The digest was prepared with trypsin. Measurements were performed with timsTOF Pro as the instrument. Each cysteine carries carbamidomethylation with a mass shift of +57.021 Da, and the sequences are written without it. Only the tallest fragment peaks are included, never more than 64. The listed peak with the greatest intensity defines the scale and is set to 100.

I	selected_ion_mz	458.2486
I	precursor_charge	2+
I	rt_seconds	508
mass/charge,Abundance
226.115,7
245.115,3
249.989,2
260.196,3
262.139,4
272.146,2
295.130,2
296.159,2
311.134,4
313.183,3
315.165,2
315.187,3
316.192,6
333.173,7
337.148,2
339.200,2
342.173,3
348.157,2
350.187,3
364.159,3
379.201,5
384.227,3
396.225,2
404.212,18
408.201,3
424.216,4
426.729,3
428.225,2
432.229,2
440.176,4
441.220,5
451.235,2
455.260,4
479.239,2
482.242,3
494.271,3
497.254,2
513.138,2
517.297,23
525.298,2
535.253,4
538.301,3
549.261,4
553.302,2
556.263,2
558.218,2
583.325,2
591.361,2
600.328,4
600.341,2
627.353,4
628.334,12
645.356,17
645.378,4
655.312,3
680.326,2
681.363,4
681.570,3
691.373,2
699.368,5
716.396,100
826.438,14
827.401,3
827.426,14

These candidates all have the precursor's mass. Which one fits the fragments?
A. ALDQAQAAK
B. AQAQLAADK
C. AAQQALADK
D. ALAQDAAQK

B, which is AQAQLAADK.

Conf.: secure
Assignments: 262.139 [y2]; 333.173 [y3]; 404.212 [y4]; 517.297 [y5]; 645.356 [y6]; 716.396 [y7]; 583.325 [b6]; 245.115 [y2-NH3]; 315.165 [y3-H2O]; 628.334 [y6-NH3]; 699.368 [y7-NH3]; 350.187 [y7-NH3++]; 826.438 [y8-H2O]; 827.426 [y8-NH3]; 494.271 [b5-H2O]